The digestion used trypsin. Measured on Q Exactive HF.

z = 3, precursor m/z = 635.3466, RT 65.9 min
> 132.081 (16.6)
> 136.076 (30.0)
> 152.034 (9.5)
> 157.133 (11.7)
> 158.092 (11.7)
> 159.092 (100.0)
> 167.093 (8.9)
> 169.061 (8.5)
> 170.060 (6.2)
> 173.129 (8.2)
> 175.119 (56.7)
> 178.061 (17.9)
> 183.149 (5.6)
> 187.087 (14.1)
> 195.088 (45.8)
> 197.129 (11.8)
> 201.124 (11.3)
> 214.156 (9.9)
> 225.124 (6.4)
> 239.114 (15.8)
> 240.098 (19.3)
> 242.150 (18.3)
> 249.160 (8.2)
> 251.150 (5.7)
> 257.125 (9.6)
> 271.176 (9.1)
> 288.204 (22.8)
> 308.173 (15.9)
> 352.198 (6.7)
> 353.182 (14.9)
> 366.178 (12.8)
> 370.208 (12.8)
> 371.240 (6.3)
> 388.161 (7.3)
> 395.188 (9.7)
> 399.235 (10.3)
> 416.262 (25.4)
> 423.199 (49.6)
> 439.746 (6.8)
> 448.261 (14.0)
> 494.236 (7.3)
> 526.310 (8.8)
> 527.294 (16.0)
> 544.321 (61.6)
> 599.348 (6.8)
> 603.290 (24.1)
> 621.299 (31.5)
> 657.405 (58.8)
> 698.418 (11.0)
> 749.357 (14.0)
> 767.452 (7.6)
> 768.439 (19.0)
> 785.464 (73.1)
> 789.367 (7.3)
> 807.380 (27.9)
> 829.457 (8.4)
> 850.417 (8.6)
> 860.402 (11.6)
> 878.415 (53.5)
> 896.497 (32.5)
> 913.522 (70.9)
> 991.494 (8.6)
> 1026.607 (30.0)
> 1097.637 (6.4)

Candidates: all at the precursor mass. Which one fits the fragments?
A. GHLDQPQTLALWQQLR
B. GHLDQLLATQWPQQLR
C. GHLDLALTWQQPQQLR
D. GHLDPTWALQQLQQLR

Selected: D, GHLDPTWALQQLQQLR.

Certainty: 99%
What each peak is:
m/z 175.119: y1
m/z 288.204: y2
m/z 416.262: y3
m/z 544.321: y4
m/z 657.405: y5
m/z 785.464: y6
m/z 913.522: y7
m/z 1026.607: y8
m/z 1097.637: y9
m/z 195.088: b2
m/z 308.173: b3
m/z 423.199: b4
m/z 621.299: b6
m/z 807.380: b7
m/z 878.415: b8
m/z 991.494: b9
m/z 158.092: y1-NH3
m/z 271.176: y2-NH3
m/z 399.235: y3-NH3
m/z 526.310: y4-H2O
m/z 527.294: y4-NH3
m/z 768.439: y6-NH3
m/z 896.497: y7-NH3
m/z 603.290: b6-H2O
m/z 789.367: b7-H2O
m/z 395.188: b7-H2O²⁺
m/z 860.402: b8-H2O
m/z 167.093: a2
m/z 850.417: a8
m/z 214.156: internal-LQ-CO
m/z 242.150: internal-LQ
m/z 251.150: internal-HL
m/z 257.125: internal-QQ
m/z 366.178: internal-HLD
m/z 370.208: internal-LQQ
m/z 159.092: immonium W